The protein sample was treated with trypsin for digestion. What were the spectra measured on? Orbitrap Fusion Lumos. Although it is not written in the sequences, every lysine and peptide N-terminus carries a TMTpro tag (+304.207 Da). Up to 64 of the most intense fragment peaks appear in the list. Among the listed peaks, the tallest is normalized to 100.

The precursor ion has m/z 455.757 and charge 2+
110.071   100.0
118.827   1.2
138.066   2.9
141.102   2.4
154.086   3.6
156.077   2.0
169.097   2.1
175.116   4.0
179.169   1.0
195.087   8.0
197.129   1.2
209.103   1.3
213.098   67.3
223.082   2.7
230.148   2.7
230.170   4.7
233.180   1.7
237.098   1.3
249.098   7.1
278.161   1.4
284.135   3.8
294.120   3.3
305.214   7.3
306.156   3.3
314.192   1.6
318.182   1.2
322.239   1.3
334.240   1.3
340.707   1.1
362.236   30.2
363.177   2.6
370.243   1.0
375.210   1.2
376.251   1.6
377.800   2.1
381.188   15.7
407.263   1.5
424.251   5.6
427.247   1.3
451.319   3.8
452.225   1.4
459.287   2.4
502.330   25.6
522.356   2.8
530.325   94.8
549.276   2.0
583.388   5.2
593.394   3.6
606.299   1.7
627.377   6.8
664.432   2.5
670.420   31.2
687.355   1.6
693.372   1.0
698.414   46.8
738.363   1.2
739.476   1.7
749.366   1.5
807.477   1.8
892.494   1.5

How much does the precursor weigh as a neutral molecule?
Computed: 909.499 Da. Method: (m/z − 1.00728) × 2.

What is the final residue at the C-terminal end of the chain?
Glycine, i.e. G.

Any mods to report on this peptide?
No modification to report.

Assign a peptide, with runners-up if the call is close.
GPAPAHG
Reliability: very likely

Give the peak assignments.
110.071 → imm H
141.102 → int(PA-CO)
169.097 → int(PA)
195.087 → y2-H2O+
209.103 → int(AH)
213.098 → y2+
284.135 → y3+
305.214 → cleaved tag
306.156 → int(PAH)
334.240 → a1+
362.236 → b1+
363.177 → y4-H2O+
381.188 → y4+
452.225 → y5+
459.287 → b2+
502.330 → a3+
530.325 → b3+
549.276 → y6+
627.377 → b4+
670.420 → a5+
698.414 → b5+